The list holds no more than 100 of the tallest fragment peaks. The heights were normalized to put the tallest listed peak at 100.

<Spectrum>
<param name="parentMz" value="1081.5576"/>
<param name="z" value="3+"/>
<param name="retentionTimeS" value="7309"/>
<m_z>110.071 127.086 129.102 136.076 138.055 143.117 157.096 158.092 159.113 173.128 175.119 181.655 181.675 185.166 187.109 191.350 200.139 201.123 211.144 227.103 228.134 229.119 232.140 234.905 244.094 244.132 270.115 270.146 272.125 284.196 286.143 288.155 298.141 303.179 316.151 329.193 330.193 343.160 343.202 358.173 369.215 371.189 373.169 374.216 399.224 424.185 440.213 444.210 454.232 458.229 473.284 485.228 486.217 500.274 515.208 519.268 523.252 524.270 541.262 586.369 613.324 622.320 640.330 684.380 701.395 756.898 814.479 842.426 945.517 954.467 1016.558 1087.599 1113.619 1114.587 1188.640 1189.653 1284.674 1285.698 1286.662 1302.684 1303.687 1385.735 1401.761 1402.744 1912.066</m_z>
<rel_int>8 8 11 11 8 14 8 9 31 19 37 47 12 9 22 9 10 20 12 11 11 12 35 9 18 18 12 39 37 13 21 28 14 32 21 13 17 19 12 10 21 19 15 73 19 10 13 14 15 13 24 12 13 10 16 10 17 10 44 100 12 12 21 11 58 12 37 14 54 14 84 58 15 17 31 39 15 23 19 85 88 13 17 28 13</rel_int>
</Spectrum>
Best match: SVTVDGVATDIGLVGDVDQVNTAAMLDLVAAGR
Probability correct: 99%
Modifications: none | Chemical formula: C137H232N38O50S | Error: +0.3 ppm | Bond coverage: 16 of 32 | Protein match: Acetylglutamate kinase (argB, P9WQ01) | Measured neutral mass: 3241.651 Da | Order not shown by the fragments: S1-V2, V4-Q19
Identified fragments: 175.119 (y1); 232.140 (y2); 303.179 (y3); 374.216 (y4); 473.284 (y5); 586.369 (y6); 701.395 (y7); 814.479 (y8); 945.517 (y9); 1016.558 (y10); 1087.599 (y11); 1188.640 (y12); 1302.684 (y13); 1401.761 (y14); 187.109 (b2); 288.155 (b3); 158.092 (y1-NH3); 500.274 (y10-NH3^2); 1284.674 (y13-H2O); 756.898 (y15-NH3^2); 270.146 (b3-H2O); 369.215 (b4-H2O); 541.262 (b6-H2O); 640.330 (b7-H2O); 159.113 (a2); 129.102 (int GV-CO); 157.096 (int GV); 173.128 (int VT-CO); 200.139 (int QV-CO); 201.123 (int VT); 228.134 (int QV); 229.119 (int DI); 244.094 (int DQ); 272.125 (int VDG); 284.196 (int IGL); 298.141 (int TVD-H2O); 316.151 (int TVD); 343.160 (int VDQ); 358.173 (int NTAA); 373.169 (int TVDG); 399.224 (int DIGL); 1189.653 (y12 M+1); 1303.687 (y13 M+1)

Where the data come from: The analysed material came from Mycobacterium tuberculosis H37Rv. The digesting enzyme was trypsin. Mass spectrometer: Orbitrap Eclipse.